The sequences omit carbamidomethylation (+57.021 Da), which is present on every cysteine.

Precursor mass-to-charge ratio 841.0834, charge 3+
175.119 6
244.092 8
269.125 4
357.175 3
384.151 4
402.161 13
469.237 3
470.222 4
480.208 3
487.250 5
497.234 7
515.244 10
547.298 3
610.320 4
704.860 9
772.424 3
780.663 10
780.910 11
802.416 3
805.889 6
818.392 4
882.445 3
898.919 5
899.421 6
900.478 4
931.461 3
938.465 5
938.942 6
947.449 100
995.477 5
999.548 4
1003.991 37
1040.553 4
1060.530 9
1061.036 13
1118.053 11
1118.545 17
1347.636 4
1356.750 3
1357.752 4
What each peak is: 175.119 -> y1, 547.298 -> y4, 938.465 -> y7, 704.860 -> y10++, 805.889 -> y12++, 898.919 -> y14++, 947.449 -> y15++, 1003.991 -> y16++, 1060.530 -> y17++, 1118.053 -> y18++, 402.161 -> b4, 515.244 -> b5, 938.942 -> y15-NH3++, 995.477 -> y16-NH3++, 269.125 -> b3-H2O, 384.151 -> b4-H2O, 497.234 -> b5-H2O, 610.320 -> b6-H2O, 487.250 -> a5, 244.092 -> internal QD, 357.175 -> internal QDI, 899.421 -> y14++ 13C, 1061.036 -> y17++ 13C, 1118.545 -> y18++ 13C
What it could be:
  GTQDILPGESDRWQYVEQIMR (confidence 90%)
PTMs: none | Calculated monoisotopic mass: 2520.2067 Da | Mass error: +8.6 ppm | Matched intensity: 80% | Precursor neutral mass: 2520.228 Da

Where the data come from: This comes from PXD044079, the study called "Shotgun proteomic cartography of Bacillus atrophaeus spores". Origin (species): Bacillus atrophaeus ATCC 9372. Experimental condition: strain: ATCC 9372; material: spores; extract: SDS-PAGE single band, trypsin digest. The digesting enzyme was trypsin. The mass spectrometer used for acquisition was Q Exactive HF.